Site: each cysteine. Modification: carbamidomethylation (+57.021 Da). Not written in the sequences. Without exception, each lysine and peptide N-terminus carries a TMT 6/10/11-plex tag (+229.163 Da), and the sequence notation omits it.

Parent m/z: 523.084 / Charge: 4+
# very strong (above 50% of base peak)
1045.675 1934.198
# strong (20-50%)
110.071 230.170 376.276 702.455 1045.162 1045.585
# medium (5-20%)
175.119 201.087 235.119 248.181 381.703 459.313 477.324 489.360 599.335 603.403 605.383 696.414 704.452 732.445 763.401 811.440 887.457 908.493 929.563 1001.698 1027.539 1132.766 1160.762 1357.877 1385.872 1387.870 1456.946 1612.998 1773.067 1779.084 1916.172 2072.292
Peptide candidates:
1) KDTKPQVQTK - 0.99
Calculated mass: 2088.3078 Da; Share of listed intensity explained: 35%; Bonds covered: 6 of 9; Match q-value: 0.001; Precursor neutral mass: 2088.307 Da; Peptide ends: one end was not made by the enzyme
Matched peaks:
* 230.170 = whole tag
* 376.276 = y1+
* 459.313 = y2-H2O+
* 477.324 = y2+
* 605.383 = y3+
* 702.455 = b2+
* 704.452 = y4+
* 929.563 = y6+
* 1045.162 = p++
* 1132.766 = a4+
* 1160.762 = b4+
* 1357.877 = a6+
* 1385.872 = b6+
* 1387.870 = y8+
* 1612.998 = b8+

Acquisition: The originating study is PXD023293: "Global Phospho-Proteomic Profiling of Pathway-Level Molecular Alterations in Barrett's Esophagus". The origin of the sample is Homo sapiens. enzyme=trypsin. Instrument = Q Exactive HF-X. Note that fragments of known charge are reported as if singly charged.